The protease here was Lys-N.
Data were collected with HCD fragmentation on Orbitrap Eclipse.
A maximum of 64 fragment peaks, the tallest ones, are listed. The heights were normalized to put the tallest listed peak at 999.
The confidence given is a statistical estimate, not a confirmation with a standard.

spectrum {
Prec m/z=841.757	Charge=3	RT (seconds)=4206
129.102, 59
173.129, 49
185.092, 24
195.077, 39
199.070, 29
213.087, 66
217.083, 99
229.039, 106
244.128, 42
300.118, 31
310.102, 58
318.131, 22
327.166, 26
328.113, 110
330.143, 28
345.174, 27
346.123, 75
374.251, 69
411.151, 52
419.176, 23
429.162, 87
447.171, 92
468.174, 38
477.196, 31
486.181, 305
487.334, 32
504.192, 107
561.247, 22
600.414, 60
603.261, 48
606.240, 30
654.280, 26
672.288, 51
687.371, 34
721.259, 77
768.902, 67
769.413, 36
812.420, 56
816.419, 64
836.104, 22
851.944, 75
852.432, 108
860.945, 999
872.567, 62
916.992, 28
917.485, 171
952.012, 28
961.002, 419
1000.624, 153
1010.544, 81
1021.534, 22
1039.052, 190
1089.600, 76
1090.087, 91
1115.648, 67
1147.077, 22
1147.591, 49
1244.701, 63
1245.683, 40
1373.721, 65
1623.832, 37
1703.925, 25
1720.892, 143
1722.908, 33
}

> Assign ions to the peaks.
374.251 [y3 +RKA], 487.334 [y4 +I], 600.414 [y5 +L], 872.567 [y8 +GSK], 1000.624 [y9 +Q], 1115.648 [y10 +D], 1244.701 [y11 +E], 1373.721 [y12 +E], 687.371 [y12++], 768.902 [y13++ +Y], 1623.832 [y14 +S], 812.420 [y14++], 1720.892 [y15 +P], 860.945 [y15++], 917.485 [y16++ +L], 961.002 [y17++ +S], 1010.544 [y18++ +V], 1039.052 [y19++ +G], 1147.077 [y21++ +DT], 346.123 [b3 +[Acetyl]-STD], 447.171 [b4 +T], 504.192 [b5 +G], 603.261 [b6 +V], 851.944 [y15-H2O++], 852.432 [y15-NH3++], 213.087 [b2-H2O], 328.113 [b3-H2O], 429.162 [b4-H2O], 486.181 [b5-H2O], 672.288 [b7-H2O], 318.131 [a3], 419.176 [a4], 185.092 [int PS], 199.070 [int TD-H2O], 217.083 [int TD], 244.128 [int GVS], 345.174 [int TGVS], 477.196 [int PSYE], 606.240 [int PSYEE]

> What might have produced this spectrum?
[Acetyl]-STDTGVSLPSYEEDQGSKLIRKA
Chance of being right: 99%

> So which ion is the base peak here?
The annotation at m/z 860.945 is y15++, which stands for the last 15 residues (PSYEEDQGSKLIRKA), charge 2+.